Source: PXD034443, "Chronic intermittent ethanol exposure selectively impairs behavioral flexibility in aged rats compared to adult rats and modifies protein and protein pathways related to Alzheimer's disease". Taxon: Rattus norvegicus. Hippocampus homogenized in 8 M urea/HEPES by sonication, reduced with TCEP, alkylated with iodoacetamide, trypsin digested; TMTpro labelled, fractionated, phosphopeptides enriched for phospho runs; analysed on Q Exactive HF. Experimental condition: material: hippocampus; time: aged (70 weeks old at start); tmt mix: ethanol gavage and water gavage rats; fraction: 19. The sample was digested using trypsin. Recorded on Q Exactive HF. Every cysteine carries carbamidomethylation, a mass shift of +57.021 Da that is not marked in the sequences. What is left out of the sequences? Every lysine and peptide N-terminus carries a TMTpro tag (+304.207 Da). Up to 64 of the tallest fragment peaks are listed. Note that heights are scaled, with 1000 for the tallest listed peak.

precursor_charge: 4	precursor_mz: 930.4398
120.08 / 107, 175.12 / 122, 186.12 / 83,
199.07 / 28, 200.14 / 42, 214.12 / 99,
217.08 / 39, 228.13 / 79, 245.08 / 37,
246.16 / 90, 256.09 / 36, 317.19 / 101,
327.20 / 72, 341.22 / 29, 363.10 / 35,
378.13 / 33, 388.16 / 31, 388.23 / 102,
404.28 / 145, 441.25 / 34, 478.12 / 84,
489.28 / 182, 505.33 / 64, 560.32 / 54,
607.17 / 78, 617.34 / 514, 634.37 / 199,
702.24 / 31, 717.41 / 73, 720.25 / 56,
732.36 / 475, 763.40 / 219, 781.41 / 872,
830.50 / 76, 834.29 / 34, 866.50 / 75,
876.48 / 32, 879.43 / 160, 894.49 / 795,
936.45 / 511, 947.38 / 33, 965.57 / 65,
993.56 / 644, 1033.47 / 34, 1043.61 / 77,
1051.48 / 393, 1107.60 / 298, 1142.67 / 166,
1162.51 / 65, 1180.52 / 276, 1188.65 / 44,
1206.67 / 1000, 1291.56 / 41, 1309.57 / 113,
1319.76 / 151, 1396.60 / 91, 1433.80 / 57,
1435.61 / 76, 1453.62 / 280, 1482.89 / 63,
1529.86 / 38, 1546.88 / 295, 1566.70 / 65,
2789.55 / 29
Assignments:
| m/z | ion |
|---|---|
| 175.12 | y1 +R |
| 246.16 | y2 +A |
| 317.19 | y3 +A |
| 388.23 | y4 +A |
| 489.28 | y5 +T |
| 560.32 | y6 +A |
| 617.34 | y7 +G |
| 732.36 | y8 +D |
| 879.43 | y9 +F |
| 936.45 | y10 +G |
| 1051.48 | y11 +D |
| 1180.52 | y12 +E |
| 1309.57 | y13 +E |
| 1396.60 | y14 +S |
| 1453.62 | y15 +G |
| 1566.70 | y16 +L |
| 404.28 | b1 +V |
| 505.33 | b2 +T |
| 634.37 | b3 +E |
| 781.41 | b4 +M(+15.99) |
| 894.49 | b5 +L |
| 993.56 | b6 +V |
| 1107.60 | b7 +N |
| 1206.67 | b8 +V |
| 1319.76 | b9 +L |
| 1433.80 | b10 +N |
| 1546.88 | b11 +I |
| 1033.47 | y11-H2O |
| 1162.51 | y12-H2O |
| 1291.56 | y13-H2O |
| 1435.61 | y15-H2O |
| 717.41 | b4-CH4SO |
| 763.40 | b4-H2O |
| 830.50 | b5-CH4SO |
| 876.48 | b5-H2O |
| 1043.61 | b7-CH4SO |
| 1142.67 | b8-CH4SO |
| 1188.65 | b8-H2O |
| 1482.89 | b11-CH4SO |
| 1529.86 | b11-NH3 |
| 866.50 | a5 |
| 965.57 | a6 |
| 186.12 | internal VN-CO |
| 199.07 | internal SE-H2O |
| 200.14 | internal LN-CO |
| 214.12 | internal VN |
| 217.08 | internal SE |
| 228.13 | internal LN |
| 245.08 | internal DE |
| 327.20 | internal LVN |
| 341.22 | internal LNI |
| 363.10 | internal CSD |
| 378.13 | internal TEM(+15.99) |
| 388.16 | internal NIC |
| 441.25 | internal NVLN |
| 478.12 | internal CSDD |
| 120.08 | Imm-F |
Peptide call: VTEM(+15.99)LVNVLNICSDDELGSEEDGFDGATAAAR
Reliability: near certain
Other contenders: none
Modifications: oxidation on M4
Calculated monoisotopic mass: 3717.7310 Da
Precursor error: -0.3 ppm
Share of listed intensity explained: 97%
Bond coverage: 27 of 31
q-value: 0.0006
Protein match: Protein phosphatase 3 catalytic subunit alpha (Ppp3ca, P63329)
Taxon: Rattus norvegicus
Observed mass: 3717.730 Da